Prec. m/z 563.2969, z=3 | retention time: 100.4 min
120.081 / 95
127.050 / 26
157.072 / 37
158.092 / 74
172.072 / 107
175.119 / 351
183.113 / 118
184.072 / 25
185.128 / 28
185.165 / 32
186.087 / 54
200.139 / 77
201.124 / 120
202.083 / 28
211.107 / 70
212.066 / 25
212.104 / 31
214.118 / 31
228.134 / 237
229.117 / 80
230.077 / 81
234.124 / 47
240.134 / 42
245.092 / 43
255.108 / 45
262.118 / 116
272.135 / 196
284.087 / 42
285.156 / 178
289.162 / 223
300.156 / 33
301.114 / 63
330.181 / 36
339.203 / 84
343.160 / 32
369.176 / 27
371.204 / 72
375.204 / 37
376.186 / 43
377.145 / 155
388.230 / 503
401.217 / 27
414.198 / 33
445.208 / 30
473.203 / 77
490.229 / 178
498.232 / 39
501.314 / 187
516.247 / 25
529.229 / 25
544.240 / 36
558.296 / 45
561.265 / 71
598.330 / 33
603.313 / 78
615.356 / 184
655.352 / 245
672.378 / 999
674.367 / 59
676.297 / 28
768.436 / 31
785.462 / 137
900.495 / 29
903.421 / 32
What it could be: {"INFDLANDLGNLVNR": "high"}
Modifications: none
Formula: C73H118N22O24
Theoretical neutral mass: 1686.8689 Da
Error: -0.0 ppm
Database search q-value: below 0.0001
Source protein: Methionine--tRNA ligase (metG, A0A0B6AGZ0)
Order taken from the database: I1-N2, A6-N7
Assignments: {"immonium F": 120.081, "y1-NH3": 158.092, "int. GN": 172.072, "y1": 175.119, "int. LA": 185.128, "int. AN": 186.087, "a2": 200.139, "int. DL-CO": 201.124, "int. ND-CO": 202.083, "b2-NH3": 211.107, "int. VN": 214.118, "b2": 228.134, "int. DL": 229.117, "int. ND": 230.077, "int. NF-CO": 234.124, "int. NF": 262.118, "y2-NH3": 272.135, "int. LGN": 285.156, "y2": 289.162, "int. DLA": 300.156, "int. AND": 301.114, "int. NDL": 343.160, "y3-NH3": 371.204, "b3": 375.204, "int. FDL": 376.186, "int. NFD": 377.145, "y3": 388.230, "int. DLAN": 414.198, "b4-NH3": 473.203, "b4": 490.229, "y4": 501.314, "y5-NH3": 598.330, "b5": 603.313, "y5": 615.356, "y6-NH3": 655.352, "y6": 672.378, "y7-NH3": 768.436, "y7": 785.462, "y8": 900.495, "b8": 903.421}

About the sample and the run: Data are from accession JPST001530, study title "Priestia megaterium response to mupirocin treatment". Source species: Priestia megaterium NBRC 15308 = ATCC 14581. Recorded for this sample: strain: NBRC 15308 (ATCC 14581). Digest: trypsin. Spectra from Q Exactive.